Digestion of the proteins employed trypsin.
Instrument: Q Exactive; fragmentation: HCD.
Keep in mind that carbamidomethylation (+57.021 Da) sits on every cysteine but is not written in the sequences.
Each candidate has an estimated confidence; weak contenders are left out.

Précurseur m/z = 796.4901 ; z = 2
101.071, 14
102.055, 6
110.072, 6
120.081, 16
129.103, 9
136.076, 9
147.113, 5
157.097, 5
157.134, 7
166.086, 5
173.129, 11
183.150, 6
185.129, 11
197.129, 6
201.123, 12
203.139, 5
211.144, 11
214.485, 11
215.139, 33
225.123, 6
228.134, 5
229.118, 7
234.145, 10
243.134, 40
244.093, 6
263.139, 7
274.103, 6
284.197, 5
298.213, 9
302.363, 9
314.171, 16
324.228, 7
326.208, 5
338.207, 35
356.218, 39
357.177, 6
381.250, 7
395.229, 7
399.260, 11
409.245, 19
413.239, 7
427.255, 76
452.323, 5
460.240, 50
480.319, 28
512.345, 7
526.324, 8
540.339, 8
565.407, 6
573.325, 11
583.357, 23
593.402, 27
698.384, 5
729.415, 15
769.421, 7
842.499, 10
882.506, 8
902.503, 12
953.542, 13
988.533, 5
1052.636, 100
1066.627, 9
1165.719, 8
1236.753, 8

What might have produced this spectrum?
EILAIPLIGVIPESK
ID confidence: firm, 99%

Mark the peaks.
102.06 = a1, 129.10 = y1-H2O, 147.11 = y1, 157.10 = int GV, 157.13 = int LA-CO, 183.15 = int IP-CO, 185.13 = int LA, 211.14 = int IP, 215.14 = a2, 225.12 = b2-H2O, 234.15 = y2, 243.13 = b2, 284.20 = int LIG, 298.21 = int ILA, 324.23 = int IPL, 338.21 = b3-H2O, 356.22 = b3, 381.25 = int PLIG, 399.26 = a4, 409.25 = b4-H2O, 413.24 = y8-NH3++, 427.26 = b4, 460.24 = y4, 480.32 = int PLIGV, 512.35 = a5, 540.34 = b5, 573.33 = y5, 593.40 = int PLIGVI, 729.42 = y7, 842.50 = y8, 1052.64 = y10, 1165.72 = y11, 1236.75 = y12

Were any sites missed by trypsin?
No.

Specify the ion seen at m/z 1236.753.
The peak at m/z 1236.753 comes from y12, that is, the last 12 residues (AIPLIGVIPESK), charge 1+.

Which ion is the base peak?
That's y10 at m/z 1052.636, in other words the last 10 residues (PLIGVIPESK), charge 1+.